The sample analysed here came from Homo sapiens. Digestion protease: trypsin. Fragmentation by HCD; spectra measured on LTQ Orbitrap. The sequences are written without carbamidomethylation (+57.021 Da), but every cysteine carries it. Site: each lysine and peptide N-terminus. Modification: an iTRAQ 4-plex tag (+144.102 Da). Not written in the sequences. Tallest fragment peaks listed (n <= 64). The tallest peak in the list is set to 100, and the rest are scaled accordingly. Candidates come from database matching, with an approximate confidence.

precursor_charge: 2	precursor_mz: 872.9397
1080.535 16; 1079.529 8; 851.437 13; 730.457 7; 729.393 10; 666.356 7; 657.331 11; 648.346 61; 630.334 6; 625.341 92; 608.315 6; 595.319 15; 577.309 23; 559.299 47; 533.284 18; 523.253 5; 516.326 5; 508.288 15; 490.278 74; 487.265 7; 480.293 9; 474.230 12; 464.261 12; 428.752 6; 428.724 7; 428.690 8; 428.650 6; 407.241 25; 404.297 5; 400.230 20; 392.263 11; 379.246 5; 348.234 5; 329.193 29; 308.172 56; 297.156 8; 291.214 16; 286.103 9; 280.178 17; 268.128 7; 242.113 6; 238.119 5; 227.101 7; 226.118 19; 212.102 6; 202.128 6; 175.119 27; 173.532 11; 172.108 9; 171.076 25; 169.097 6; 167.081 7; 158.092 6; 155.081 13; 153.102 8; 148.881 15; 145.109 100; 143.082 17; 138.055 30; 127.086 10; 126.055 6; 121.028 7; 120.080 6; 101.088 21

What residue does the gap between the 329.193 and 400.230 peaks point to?
A gap of 71.037 fits alanine (A), residue mass 71.037.

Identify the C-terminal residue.
Arginine (R).

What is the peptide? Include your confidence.
YVTSAPMPEPQAPGR (99%)

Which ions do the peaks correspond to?
127.09 (internal PG-CO); 145.11 (tag ion); 155.08 (internal PG); 158.09 (y1-NH3); 169.10 (internal AP); 175.12 (y1); 226.12 (internal PQ); 227.10 (internal PE); 280.18 (a1); 297.16 (internal PQA); 308.17 (b1); 329.19 (y3); 379.25 (a2); 400.23 (y4); 407.24 (b2); 480.29 (a3); 490.28 (b3-H2O); 508.29 (b3); 523.25 (internal PEPQA); 577.31 (b4-H2O); 595.32 (b4); 608.32 (y6-NH3); 625.34 (y6); 648.35 (b5-H2O); 666.36 (b5); 851.44 (y8); 1079.53 (y10)

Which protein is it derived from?
Immunoglobulin heavy constant mu (IGHM, P01871), residues 377 to 391 (not unique: other genes encoding it, 1).

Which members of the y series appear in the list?
y1, y3, y4, y6, y8 and y10.

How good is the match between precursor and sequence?
m/z (calc) = 872.9441; error = -5.0 ppm.